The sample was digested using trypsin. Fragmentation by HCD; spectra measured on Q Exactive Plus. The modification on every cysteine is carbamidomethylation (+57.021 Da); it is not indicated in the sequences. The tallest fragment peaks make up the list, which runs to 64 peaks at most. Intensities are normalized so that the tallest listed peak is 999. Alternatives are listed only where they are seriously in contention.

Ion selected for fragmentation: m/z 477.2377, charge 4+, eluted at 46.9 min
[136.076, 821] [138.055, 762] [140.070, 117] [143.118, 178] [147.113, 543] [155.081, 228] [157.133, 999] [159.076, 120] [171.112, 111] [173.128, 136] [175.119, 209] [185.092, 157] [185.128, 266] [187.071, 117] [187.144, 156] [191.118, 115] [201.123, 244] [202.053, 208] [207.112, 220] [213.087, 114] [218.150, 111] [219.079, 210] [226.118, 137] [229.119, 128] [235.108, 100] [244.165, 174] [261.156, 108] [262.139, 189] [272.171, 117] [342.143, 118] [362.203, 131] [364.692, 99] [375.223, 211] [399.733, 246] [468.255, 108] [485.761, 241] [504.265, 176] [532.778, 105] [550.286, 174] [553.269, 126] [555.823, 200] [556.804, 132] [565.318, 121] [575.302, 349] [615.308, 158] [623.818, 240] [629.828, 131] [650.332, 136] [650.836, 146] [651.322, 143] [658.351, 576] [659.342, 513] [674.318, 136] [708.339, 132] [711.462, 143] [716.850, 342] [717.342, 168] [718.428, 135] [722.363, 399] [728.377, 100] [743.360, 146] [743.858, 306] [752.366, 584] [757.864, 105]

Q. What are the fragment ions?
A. 157.13 = a_2, 175.12 = y_1, 185.13 = b_2, 272.17 = y_2, 485.76 = y_8++, 550.29 = y_9++, 615.31 = y_10-NH3++, 623.82 = y_10++, 650.33 = y_11-H2O++, 650.84 = y_11-H2O++ 13C, 659.34 = y_11++, 708.34 = y_12-NH3++, 716.85 = y_12++, 743.36 = y_13-H2O++, 743.86 = y_13-NH3++, 752.37 = y_13++

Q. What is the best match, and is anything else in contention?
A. AIAM(ox)ADAFEAEEGRRPR
Probability: 0.99

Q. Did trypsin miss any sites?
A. Total missed: 1 (after R14).

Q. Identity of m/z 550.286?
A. At m/z 550.286 the ion is y_9++, which denotes the last 9 residues (EAEEGRRPR), charge 2+.